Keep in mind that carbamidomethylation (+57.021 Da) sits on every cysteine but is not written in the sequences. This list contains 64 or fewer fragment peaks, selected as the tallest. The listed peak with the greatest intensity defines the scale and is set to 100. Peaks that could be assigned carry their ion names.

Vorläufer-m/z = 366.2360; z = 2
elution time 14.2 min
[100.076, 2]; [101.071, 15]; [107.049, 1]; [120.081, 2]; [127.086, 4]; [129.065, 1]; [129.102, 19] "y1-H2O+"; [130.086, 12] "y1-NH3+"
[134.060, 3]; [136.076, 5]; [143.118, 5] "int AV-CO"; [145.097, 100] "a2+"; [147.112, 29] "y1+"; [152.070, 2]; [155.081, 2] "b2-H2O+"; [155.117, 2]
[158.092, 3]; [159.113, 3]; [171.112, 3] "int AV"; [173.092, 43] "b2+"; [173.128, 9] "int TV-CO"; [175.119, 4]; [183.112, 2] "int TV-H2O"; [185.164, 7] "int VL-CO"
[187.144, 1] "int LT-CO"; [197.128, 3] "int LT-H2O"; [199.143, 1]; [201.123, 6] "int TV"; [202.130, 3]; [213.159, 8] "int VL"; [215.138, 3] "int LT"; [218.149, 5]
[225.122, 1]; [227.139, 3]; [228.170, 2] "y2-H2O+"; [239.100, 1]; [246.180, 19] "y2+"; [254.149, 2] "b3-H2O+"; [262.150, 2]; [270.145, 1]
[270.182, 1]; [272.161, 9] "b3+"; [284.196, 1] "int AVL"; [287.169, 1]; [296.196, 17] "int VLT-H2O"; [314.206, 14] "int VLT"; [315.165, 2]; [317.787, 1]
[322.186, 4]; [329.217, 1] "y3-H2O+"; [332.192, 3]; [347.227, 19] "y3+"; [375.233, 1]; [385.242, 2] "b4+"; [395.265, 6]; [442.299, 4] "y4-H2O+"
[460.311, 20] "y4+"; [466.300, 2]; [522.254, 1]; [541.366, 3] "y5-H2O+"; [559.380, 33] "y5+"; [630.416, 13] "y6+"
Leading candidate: TAVLTVK
Assignment confidence: 99%
Molecular formula: C33H62N8O10 | Monoisotopic mass: 730.4589 Da | Error: -2.0 ppm | Cleavages seen: 6 of 6 | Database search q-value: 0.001 | Order taken from the database: none

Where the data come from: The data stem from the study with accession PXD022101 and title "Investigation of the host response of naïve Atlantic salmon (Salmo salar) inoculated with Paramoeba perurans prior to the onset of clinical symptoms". The sample analysed here came from Salmo salar. The sample: material: blood serum. Digested with trypsin. Setup: Q Exactive, HCD.